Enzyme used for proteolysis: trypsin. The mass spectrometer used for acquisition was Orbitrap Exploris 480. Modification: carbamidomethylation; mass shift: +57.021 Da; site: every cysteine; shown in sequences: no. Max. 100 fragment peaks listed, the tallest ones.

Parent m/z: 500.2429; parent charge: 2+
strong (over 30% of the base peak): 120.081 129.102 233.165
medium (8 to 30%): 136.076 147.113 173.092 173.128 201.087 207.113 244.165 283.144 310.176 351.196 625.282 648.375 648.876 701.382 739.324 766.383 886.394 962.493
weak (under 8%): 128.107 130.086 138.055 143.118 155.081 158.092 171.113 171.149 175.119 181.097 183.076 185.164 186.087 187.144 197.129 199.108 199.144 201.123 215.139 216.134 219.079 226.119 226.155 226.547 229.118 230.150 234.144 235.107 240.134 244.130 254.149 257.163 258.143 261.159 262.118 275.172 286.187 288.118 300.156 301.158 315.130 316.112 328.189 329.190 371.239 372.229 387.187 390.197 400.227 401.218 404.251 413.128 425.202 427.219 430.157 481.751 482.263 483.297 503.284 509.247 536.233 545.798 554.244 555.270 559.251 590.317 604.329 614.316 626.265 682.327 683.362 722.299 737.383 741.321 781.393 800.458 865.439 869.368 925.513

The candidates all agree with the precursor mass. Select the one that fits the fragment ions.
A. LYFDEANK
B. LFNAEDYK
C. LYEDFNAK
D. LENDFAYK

B
The b and y ions that match come to 4 for A, 8 for B, 3 for C and 3 for D.

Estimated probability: 0.99
Annotation:
immonium F 120.08
y1-H2O+ 129.10
y1-NH3+ 130.09
immonium Y 136.08
y1+ 147.11
a2+ 233.17
b2+ 261.16
y2+ 310.18
int. NAE 315.13
int. AED 316.11
y3+ 425.20
int. NAED 430.16
y4-H2O+ 536.23
y4+ 554.24
y5+ 625.28
y6-NH3+ 722.30
y6+ 739.32
y7-NH3+ 869.37
y7+ 886.39